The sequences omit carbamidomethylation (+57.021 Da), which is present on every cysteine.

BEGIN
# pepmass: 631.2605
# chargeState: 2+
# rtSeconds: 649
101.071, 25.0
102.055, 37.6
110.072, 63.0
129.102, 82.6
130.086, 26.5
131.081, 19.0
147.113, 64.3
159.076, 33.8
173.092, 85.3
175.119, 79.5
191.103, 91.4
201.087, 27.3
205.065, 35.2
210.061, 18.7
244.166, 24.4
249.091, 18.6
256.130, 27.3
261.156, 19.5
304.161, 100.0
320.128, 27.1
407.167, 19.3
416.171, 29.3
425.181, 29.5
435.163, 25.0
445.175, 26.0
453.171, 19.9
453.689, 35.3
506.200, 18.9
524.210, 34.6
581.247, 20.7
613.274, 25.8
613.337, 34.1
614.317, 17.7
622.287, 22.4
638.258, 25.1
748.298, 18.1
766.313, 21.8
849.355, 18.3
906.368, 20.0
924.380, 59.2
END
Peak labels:
101.071  imm Q
102.055  a1
110.072  imm H
131.081  int(TG-CO)
159.076  int(TG)
173.092  a2
191.103  y2
201.087  b2
205.065  int(GM(+15.99))
249.091  int(M(+15.99)T)
320.128  y3-H2O
425.181  b8-H2O++
435.163  b4-H2O
453.171  b4
453.689  b9-H2O++
506.200  b5-H2O
524.210  b5
638.258  b6
748.298  b7-H2O
766.313  b7
849.355  b8-H2O
906.368  b9-H2O
924.380  b9
Top candidate: EADHANQTGM(+15.99)TA, probability 99%
Modified residues: oxidation on M10; Elemental formula: C48H76N16O22S; Calculated monoisotopic mass: 1260.5041 Da; Share of listed intensity explained: 55%; Backbone bonds with an ion: 7 of 11; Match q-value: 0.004; Specificity: one end was not made by the enzyme; Order not shown by the fragments: E1-A2, D3-H4, T8-G9, T11-A12

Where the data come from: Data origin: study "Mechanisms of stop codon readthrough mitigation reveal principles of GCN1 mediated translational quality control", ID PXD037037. The study's record names Caenorhabditis elegans and Homo sapiens. Peptides were generated by digestion with trypsin. Spectra were acquired by HCD fragmentation; the instrument was Q Exactive HF.